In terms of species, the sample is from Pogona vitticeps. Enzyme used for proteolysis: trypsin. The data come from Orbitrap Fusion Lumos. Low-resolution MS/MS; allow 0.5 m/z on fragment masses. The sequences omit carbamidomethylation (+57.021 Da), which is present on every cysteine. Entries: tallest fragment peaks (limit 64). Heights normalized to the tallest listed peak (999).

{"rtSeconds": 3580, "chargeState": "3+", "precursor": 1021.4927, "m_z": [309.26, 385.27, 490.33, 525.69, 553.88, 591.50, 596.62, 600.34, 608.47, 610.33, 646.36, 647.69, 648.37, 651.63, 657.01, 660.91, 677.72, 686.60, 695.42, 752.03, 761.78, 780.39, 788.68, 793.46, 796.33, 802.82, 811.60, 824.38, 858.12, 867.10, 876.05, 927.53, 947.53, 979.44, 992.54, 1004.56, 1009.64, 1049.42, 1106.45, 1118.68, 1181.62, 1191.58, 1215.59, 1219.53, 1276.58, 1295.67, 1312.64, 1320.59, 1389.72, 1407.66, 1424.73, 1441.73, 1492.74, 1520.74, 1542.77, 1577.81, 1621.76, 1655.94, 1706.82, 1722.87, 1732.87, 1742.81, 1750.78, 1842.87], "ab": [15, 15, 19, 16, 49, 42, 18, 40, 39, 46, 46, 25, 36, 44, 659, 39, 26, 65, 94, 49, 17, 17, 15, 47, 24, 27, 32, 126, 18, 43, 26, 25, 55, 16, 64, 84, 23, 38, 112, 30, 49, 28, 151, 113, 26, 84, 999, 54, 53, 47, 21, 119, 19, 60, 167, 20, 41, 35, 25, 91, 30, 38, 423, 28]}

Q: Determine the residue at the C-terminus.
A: Leucine or isoleucine, i.e. L/I.

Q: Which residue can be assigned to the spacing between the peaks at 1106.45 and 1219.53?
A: Gap 113.08: leucine or isoleucine (L/I), residue mass 113.08.

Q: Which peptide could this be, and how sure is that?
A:
* SGRFSCEPAGGLTSLTEPPNGPGFGVRSDL (very high, 99%)

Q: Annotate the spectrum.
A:
- y4+, 490.33
- y6+, 646.36
- y7+, 793.46
- y9+, 947.53
- y10+, 1004.56
- y11+, 1118.68
- y12+, 1215.59
- y12++, 608.47
- y13+, 1312.64
- y13++, 657.01
- y14+, 1441.73
- y15+, 1542.77
- y16+, 1655.94
- y17+, 1742.81
- b6+, 695.42
- b7+, 824.38
- b9+, 992.54
- b10+, 1049.42
- b11+, 1106.45
- b11++, 553.88
- b12+, 1219.53
- b12++, 610.33
- b13+, 1320.59
- b13++, 660.91
- b14+, 1407.66
- b15+, 1520.74
- b16+, 1621.76
- b16++, 811.60
- b17+, 1750.78
- b17++, 876.05
- y13-NH3+, 1295.67
- y14-NH3+, 1424.73
- b14-H2O+, 1389.72
- b15-H2O++, 752.03
- b17-H2O+, 1732.87
- b17-H2O++, 867.10
- a7+, 796.33
- a12+, 1191.58
- a17+, 1722.87